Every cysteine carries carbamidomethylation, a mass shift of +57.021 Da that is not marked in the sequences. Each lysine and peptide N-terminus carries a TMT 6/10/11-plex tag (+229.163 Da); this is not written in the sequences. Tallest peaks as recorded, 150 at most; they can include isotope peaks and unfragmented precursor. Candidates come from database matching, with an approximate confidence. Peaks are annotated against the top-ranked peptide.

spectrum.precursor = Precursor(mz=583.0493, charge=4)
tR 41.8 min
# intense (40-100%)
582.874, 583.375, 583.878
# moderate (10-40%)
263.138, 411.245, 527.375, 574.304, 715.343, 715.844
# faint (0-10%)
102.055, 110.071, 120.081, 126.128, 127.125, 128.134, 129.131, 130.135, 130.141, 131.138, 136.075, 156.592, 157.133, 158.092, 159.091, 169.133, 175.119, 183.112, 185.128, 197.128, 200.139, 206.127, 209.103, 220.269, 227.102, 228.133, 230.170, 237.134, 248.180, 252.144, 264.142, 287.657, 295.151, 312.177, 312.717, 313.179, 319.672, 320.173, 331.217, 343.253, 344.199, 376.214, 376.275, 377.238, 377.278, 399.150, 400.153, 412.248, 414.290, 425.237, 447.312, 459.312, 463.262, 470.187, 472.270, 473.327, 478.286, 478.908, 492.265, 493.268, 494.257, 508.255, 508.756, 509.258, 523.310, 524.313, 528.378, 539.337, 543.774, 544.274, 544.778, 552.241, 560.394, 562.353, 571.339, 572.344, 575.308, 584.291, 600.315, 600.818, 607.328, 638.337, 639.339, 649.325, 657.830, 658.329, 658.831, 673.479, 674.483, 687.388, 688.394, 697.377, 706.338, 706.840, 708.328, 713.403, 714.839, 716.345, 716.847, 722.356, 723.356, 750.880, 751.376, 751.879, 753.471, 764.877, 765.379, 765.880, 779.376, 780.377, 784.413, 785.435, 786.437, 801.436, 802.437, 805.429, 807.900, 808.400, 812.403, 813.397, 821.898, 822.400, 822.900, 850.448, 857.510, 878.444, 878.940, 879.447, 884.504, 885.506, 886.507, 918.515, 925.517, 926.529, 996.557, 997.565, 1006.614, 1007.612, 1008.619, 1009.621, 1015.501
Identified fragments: imm E at 102.055, imm H at 110.071, imm F at 120.081, tag reporter at 126.128, tag reporter at 127.125, tag reporter at 128.134, tag reporter at 129.131, tag reporter at 130.135, tag reporter at 130.141, tag reporter at 131.138, imm Y at 136.075, y2++ at 156.592, internal AL-CO at 157.133, y1-NH3 at 158.092, y1 at 175.119, internal AL at 185.128, internal NL-CO at 200.139, y3++ at 206.127, internal HA at 209.103, internal NL at 228.133, whole tag at 230.170, internal VH at 237.134, internal YV at 263.138, internal YV iso1 at 264.142, y4++ at 287.657, y2-NH3 at 295.151, y2 at 312.177, y2 iso1 at 313.179, b1 at 331.217, y5++ at 344.199, y3 at 411.245, y3 iso1 at 412.248, b2 at 478.286, b7++ at 508.255, b7++ iso1 at 508.756, b7++ iso2 at 509.258, b8++ at 543.774, b8++ iso1 at 544.274, b8++ iso2 at 544.778, y4 at 574.304, y4 iso1 at 575.308, b9++ at 600.315, b9++ iso1 at 600.818, b3 at 607.328, b10++ at 657.830, b10++ iso1 at 658.329, b10++ iso2 at 658.831, y5 at 687.388, y5 iso1 at 688.394, b11-H2O++ at 706.338, b11-H2O++ iso1 at 706.840, b11++ at 715.343, b11++ iso1 at 715.844, b11++ iso2 at 716.345, b11++ iso3 at 716.847, b4 at 722.356, b4 iso1 at 723.356, a5 at 751.376, b12++ at 764.877, b12++ iso1 at 765.379, b12++ iso2 at 765.880, b5 at 779.376, b5 iso1 at 780.377, y6-NH3 at 784.413, y6 at 801.436, y6 iso1 at 802.437, b13++ at 821.898, b13++ iso1 at 822.400, b13++ iso2 at 822.900, a6 at 850.448, b6 at 878.444, b6 iso1 at 879.447, b7 at 1015.501
Match: TFEN(+0.98)GVHALDDVNLYVHR (high, 99%)
Mods: deamidation on N4; Formula: C101[13C]4H158N27[15N]O32; Precursor mass error: -0.9 ppm; Matched intensity: 45%; Backbone bonds with an ion: 17 of 17; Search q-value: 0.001; Residues whose order the peaks leave open: none

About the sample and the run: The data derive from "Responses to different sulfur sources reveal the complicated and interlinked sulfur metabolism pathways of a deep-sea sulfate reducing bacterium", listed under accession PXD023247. The sample originates from Oceanidesulfovibrio marinus. Sample conditions: run type: fraction series; strain: CS1; material: cells. The proteins were cleaved with trypsin. Instrument: Q Exactive Plus (fragmentation by HCD).